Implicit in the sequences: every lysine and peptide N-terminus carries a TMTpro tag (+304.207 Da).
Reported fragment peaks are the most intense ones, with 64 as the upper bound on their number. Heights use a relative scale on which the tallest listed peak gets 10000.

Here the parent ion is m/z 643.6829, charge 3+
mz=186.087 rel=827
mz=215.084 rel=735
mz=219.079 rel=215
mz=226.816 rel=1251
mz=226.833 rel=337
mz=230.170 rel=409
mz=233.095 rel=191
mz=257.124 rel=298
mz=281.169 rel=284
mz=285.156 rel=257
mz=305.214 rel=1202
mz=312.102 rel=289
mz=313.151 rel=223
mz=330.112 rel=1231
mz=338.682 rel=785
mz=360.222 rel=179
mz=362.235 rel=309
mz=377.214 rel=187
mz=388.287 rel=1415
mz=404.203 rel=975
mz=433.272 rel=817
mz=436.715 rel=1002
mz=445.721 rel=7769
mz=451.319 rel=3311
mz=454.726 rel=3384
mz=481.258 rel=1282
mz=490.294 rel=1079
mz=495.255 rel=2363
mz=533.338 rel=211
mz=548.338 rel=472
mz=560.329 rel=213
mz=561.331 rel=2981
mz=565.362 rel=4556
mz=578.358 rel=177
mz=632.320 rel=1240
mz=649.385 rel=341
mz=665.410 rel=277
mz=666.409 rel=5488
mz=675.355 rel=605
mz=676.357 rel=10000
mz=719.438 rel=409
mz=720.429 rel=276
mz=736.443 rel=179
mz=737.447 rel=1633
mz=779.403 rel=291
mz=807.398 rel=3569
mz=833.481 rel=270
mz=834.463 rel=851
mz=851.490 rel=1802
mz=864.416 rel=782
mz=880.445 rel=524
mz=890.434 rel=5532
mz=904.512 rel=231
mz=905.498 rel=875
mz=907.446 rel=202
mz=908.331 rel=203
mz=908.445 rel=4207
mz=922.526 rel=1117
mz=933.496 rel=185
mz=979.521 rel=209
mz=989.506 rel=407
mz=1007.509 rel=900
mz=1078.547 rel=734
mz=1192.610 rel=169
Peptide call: GAGADMTVANATNK (prob. 0.99)
PTMs: only the fixed ones
Monoisotopic mass: 1928.0283 Da
Matched intensity: 67%
Source protein: Aconitate hydratase A (leuC, Q6MJJ3)
Location: 106-119
Organism: Bdellovibrio bacteriovorus
Fragment annotation:
y1+ 451.319
y2+ 565.362
y3+ 666.409
y4+ 737.447
y5+ 851.490
y6+ 922.526
b1+ 362.235
b2+ 433.272
b3+ 490.294
b4+ 561.331
b5+ 676.357
b6+ 807.398
b7+ 908.445
b8+ 1007.509
b9+ 1078.547
y2-NH3+ 548.338
y3-NH3+ 649.385
y4-H2O+ 719.438
y4-H2O++ 360.222
y5-H2O+ 833.481
y5-NH3+ 834.463
y6-H2O+ 904.512
y6-NH3+ 905.498
b7-H2O+ 890.434
b8-H2O+ 989.506
a4+ 533.338
a6+ 779.403
a7+ 880.445
a8+ 979.521
internal-AN 186.087
internal-MT-H2O 215.084
internal-MT 233.095
internal-ANA 257.124
internal-VAN 285.156
tag ion 305.214

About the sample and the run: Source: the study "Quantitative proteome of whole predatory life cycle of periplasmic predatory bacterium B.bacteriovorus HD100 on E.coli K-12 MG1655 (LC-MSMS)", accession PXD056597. The biological material was derived from Bdellovibrio bacteriovorus HD100. Conditions of this sample: strain: HD100 and K-12 MG1655; material: cell pellet; genotype: wild type; medium: Ca/HEPES buffer. The protease here was trypsin. The instrument used was Orbitrap Fusion Lumos.